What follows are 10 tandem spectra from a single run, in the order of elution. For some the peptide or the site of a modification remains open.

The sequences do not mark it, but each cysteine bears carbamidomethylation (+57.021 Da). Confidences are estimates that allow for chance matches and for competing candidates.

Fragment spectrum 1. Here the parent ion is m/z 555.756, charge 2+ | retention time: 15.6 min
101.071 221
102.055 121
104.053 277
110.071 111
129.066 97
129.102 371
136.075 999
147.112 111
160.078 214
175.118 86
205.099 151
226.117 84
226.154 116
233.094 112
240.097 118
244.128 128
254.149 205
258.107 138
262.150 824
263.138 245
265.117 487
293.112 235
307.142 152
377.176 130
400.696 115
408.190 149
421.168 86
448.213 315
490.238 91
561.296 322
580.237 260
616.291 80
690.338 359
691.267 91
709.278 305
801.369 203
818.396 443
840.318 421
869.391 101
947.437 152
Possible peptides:
- MTDEDKKPF (confidence 35%)
- YVNDSSSPNK (confidence 5%)
More than one peptide fits the precursor and some of the fragments.
Identified fragments, taking the likeliest candidate: immonium E (102.055) | immonium M (104.053) | a2+ (205.099) | b2+ (233.094) | y2+ (263.138) | y8++ (490.238)

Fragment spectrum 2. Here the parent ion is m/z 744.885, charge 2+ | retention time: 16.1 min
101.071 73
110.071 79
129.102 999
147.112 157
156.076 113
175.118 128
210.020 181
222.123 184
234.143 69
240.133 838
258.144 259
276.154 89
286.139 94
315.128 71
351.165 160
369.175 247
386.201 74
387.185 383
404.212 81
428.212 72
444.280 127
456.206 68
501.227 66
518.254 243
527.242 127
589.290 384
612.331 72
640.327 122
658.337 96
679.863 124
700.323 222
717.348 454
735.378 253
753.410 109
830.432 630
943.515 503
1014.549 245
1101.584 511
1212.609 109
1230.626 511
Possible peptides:
- EKESALLQANQEK at M+1 (confidence 99%)
Calculated monoisotopic mass: 1486.7627 Da
Protein match: Rootletin-like isoform X1 (LOC116290534, A0A6P8HCS5)
Residues: 1047-1059
Identified fragments: immonium Q (101.071) | y1-H2O+ (129.102) | y1+ (147.112) | b2-H2O+ (240.133) | b2+ (258.144) | y2+ (276.154) | b3-H2O+ (369.175) | y3-H2O+ (386.201) | b3+ (387.185) | y3+ (404.212) | b4-H2O+ (456.206) | y4-NH3+ (501.227) | y4+ (518.254) | b5-H2O+ (527.242) | y5+ (589.290) | b6-H2O+ (640.327) | b6+ (658.337) | y12++ (679.863) | y6-NH3+ (700.323) | y6+ (717.348) | parent-H2O++ (735.378) | b7-H2O+ (753.410) | y7+ (830.432) | y8+ (943.515) | y9+ (1014.549) | y10+ (1101.584) | b11+ (1212.609) | y11+ (1230.626)

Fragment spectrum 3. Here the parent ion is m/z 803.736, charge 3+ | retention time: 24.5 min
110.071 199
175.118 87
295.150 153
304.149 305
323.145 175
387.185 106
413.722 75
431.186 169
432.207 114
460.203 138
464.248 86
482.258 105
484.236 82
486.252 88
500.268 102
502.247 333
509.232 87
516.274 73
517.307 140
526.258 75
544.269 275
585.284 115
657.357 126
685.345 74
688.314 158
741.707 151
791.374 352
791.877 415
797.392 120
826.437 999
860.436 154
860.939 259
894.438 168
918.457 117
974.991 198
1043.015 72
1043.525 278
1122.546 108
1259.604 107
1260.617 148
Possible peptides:
- GGAHHLDLRPSNPNDPPDVTAAR at M+2 (confidence 85%)
Calculated monoisotopic mass: 2406.1789 Da
Protein match: Dipeptidyl peptidase 2-like (LOC116302681, A0A6P8ILP8)
Residues: 434-456
Identified fragments: immonium H (110.071) | y1+ (175.118) | a4+ (295.150) | b4+ (323.145) | int. DVTA (387.185) | y8++ (413.722) | a5+ (432.207) | b5+ (460.203) | int. PDVTA (484.236) | y5+ (517.307) | b7+ (688.314) | b15++ (791.374) | b15++ iso1 (791.877) | parent-NH3+++ (797.392) | y8+ (826.437) | y16++ (860.436) | y16++ iso1 (860.939) | y19++ (1043.015) | y19++ iso1 (1043.525)

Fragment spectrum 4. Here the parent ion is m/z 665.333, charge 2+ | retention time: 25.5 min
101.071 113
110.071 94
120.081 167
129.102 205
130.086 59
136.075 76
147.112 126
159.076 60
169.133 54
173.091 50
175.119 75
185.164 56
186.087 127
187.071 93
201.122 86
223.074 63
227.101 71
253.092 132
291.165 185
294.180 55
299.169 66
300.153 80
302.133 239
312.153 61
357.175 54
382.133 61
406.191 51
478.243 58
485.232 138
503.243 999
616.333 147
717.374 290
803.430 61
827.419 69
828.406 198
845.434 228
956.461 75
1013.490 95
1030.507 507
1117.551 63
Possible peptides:
- ADIGQQTLPDGSK (confidence 99%)
Calculated monoisotopic mass: 1328.6572 Da
Protein match: Cytosolic non-specific dipeptidase-like isoform X1 (LOC116307316, A0A6P8J1E9)
Residues: 64-76
Identified fragments: immonium Q (101.071) | y1-H2O+ (129.102) | y1-NH3+ (130.086) | y1+ (147.112) | a2+ (159.076) | int. GQ (186.087) | b2+ (187.071) | y3+ (291.165) | int. IGQ (299.169) | b3+ (300.153) | b4+ (357.175) | y4+ (406.191) | y9-H2O++ (478.243) | b5+ (485.232) | y5+ (503.243) | y6+ (616.333) | y7+ (717.374) | b8+ (827.419) | y8-NH3+ (828.406) | y8+ (845.434) | y9-NH3+ (956.461) | y10-NH3+ (1013.490) | y10+ (1030.507)

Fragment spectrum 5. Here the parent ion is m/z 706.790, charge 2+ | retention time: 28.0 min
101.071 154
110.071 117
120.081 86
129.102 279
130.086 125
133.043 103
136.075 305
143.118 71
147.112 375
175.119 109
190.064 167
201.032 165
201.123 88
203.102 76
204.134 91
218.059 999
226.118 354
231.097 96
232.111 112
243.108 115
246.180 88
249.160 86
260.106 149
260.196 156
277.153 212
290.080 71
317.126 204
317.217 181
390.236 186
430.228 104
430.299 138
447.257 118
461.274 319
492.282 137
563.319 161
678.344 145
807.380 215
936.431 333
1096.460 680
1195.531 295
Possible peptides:
- GCVCEEDATMIK (confidence 90%)
Calculated monoisotopic mass: 1411.5782 Da
Protein match: Cytochrome c oxidase subunit 5B, mitochondrial-like (LOC116293576, A0A6P8HW62)
Residues: 98-109
Identified fragments: y1-H2O+ (129.102) | y1-NH3+ (130.086) | immonium C(cam) (133.043) | y1+ (147.112) | a2+ (190.064) | b2+ (218.059) | int. CV-CO (232.111) | int. CV (260.106) | y2+ (260.196) | int. CE (290.080) | b3+ (317.126) | y4+ (492.282) | y5+ (563.319) | y6+ (678.344) | y7+ (807.380) | y8+ (936.431) | y9+ (1096.460) | y10+ (1195.531)

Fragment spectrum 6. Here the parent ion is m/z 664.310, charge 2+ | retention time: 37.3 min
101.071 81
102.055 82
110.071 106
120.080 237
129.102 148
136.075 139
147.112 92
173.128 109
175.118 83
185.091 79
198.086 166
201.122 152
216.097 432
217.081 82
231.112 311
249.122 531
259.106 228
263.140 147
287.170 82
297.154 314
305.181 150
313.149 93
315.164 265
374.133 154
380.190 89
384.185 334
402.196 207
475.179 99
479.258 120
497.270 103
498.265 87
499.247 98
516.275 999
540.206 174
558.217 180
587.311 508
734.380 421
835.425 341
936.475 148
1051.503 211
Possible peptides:
- EFDTTFAPNTGK (confidence 99%)
Calculated monoisotopic mass: 1326.6092 Da
Protein match: Voltage-dependent anion-selective channel protein 2-like (LOC116298539, A0A6P8ICS7)
Residues: 99-110
Identified fragments: a1+ (102.055) | immonium F (120.080) | y1-H2O+ (129.102) | y1+ (147.112) | int. NT-H2O (198.086) | int. NT (216.097) | int. DT (217.081) | a2+ (249.122) | b2-H2O+ (259.106) | y3-H2O+ (287.170) | y3+ (305.181) | int. PNT (313.149) | b3-H2O+ (374.133) | int. APNT (384.185) | y4-NH3+ (402.196) | b4-H2O+ (475.179) | y5-H2O+ (498.265) | y5-NH3+ (499.247) | y5+ (516.275) | y6+ (587.311) | y7+ (734.380) | y8+ (835.425) | y9+ (936.475) | y10+ (1051.503)

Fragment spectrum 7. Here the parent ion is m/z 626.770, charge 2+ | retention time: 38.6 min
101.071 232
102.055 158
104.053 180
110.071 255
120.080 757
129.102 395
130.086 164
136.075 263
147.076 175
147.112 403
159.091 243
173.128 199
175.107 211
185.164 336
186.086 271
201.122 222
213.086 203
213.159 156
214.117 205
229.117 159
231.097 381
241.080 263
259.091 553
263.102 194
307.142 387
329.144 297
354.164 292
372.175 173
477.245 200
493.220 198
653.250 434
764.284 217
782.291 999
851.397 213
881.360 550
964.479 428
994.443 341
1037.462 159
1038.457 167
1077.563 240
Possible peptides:
- EELVECWCK (confidence 99%)
Calculated monoisotopic mass: 1251.5264 Da
Protein match: LOW QUALITY PROTEIN: dynein heavy chain 8, axonemal-like (LOC116303772, A0A6P8ISM8)
Residues: 211-219
Identified fragments: a1+ (102.055) | y1-H2O+ (129.102) | y1-NH3+ (130.086) | y1+ (147.112) | immonium W (159.091) | int. LV-CO (185.164) | int. VE-CO (201.122) | int. LV (213.159) | int. VE (229.117) | a2+ (231.097) | b2-H2O+ (241.080) | b2+ (259.091) | y2+ (307.142) | b3-H2O+ (354.164) | b3+ (372.175) | y3+ (493.220) | y4+ (653.250) | y5-H2O+ (764.284) | y5+ (782.291) | y6+ (881.360) | y7+ (994.443)

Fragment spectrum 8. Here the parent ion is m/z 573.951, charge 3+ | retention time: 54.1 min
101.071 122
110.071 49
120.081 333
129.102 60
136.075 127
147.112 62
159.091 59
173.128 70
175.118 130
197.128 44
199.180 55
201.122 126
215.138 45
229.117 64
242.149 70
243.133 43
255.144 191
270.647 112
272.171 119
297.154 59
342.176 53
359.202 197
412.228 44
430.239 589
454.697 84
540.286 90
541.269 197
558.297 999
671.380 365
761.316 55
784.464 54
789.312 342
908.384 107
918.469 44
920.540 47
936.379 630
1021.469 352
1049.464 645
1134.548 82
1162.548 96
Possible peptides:
- DSWRDEFLIQASPR (confidence 99%)
Calculated monoisotopic mass: 1718.8376 Da
Protein match: Ras-related protein Rab-7a (LOC116301417, A0A6P8IIF8)
Residues: 100-113
Identified fragments: immonium Q (101.071) | immonium F (120.081) | immonium W (159.091) | y1+ (175.118) | int. IQ (242.149) | y2-NH3+ (255.144) | y5-H2O++ (270.647) | y2+ (272.171) | y3-NH3+ (342.176) | y3+ (359.202) | y4-H2O+ (412.228) | y4+ (430.239) | y5-H2O+ (540.286) | y5-NH3+ (541.269) | y5+ (558.297) | y6+ (671.380) | a6+ (761.316) | y7+ (784.464) | b6+ (789.312) | a7+ (908.384) | b7+ (936.379) | a8+ (1021.469) | b8+ (1049.464) | a9+ (1134.548) | b9+ (1162.548)

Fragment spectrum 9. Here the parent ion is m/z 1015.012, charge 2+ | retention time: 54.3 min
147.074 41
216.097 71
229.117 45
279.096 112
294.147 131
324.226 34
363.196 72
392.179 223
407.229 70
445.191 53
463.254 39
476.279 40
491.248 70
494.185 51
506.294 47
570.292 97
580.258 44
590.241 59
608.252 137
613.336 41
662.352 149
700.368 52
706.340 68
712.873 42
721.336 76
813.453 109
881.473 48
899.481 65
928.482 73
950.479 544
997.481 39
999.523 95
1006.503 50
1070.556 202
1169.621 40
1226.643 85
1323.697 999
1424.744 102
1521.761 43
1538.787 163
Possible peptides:
- YDIVNTPGVAADLSHISTR (confidence 90%)
Calculated monoisotopic mass: 2028.0276 Da
Protein match: Malate dehydrogenase (LOC116287870, A0A6P8H4G2)
Residues: 61-79
Identified fragments: int. NT (216.097) | int. DI (229.117) | b2+ (279.096) | y3+ (363.196) | b3+ (392.179) | a4+ (463.254) | y4+ (476.279) | b4+ (491.248) | y5+ (613.336) | y13++ (662.352) | y6+ (700.368) | b6+ (706.340) | y14++ (712.873) | y7+ (813.453) | y8+ (928.482) | y9+ (999.523) | parent-NH3++ (1006.503) | y10+ (1070.556) | y11+ (1169.621) | y12+ (1226.643) | y13+ (1323.697) | y14+ (1424.744) | y15-NH3+ (1521.761) | y15+ (1538.787)

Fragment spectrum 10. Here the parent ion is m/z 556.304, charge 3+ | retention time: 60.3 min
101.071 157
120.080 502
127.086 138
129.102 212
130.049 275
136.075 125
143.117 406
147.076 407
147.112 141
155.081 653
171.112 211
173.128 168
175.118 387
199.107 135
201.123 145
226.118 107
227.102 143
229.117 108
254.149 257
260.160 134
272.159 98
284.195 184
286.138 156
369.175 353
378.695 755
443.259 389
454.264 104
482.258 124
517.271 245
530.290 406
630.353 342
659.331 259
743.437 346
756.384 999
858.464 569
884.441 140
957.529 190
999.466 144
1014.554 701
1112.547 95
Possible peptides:
- GLLASIIDGAPESPQAK (confidence 99%)
Calculated monoisotopic mass: 1665.8938 Da
Protein match: Failed axon connections homolog (LOC116292858, A0A6P8HM51)
Residues: 255-271
Identified fragments: immonium Q (101.071) | y1-H2O+ (129.102) | a2+ (143.117) | y1+ (147.112) | b2+ (171.112) | y2-NH3+ (201.123) | int. GAP (226.118) | int. LAS-H2O (254.149) | int. LAS (272.159) | b3+ (284.195) | int. IDG (286.138) | y7++ (378.695) | y4+ (443.259) | y5+ (530.290) | y6+ (659.331) | y7+ (756.384) | y9+ (884.441) | y10+ (999.466) | y11+ (1112.547)

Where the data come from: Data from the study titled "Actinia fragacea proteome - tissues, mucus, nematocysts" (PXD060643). Taxonomy: Actinia fragacea. Proteome survey of the sea anemone Actinia fragacea, comparing the venomous nematocyst extract with four tissues (acrorhagi, tentacles, mesenteric filaments, column) and mucus secretion. Nematocysts were isolated from pooled tentacles of specimen batches, and tissues and mucus were dissected from three specimens, to catalogue toxins, antimicrobial peptides and other bioactive proteins. Conditions of this sample: extract: SDT buffer protein extract, trypsin digest. Proteolytic enzyme: trypsin. Fragmentation was carried out by HCD, with Q Exactive HF as the instrument.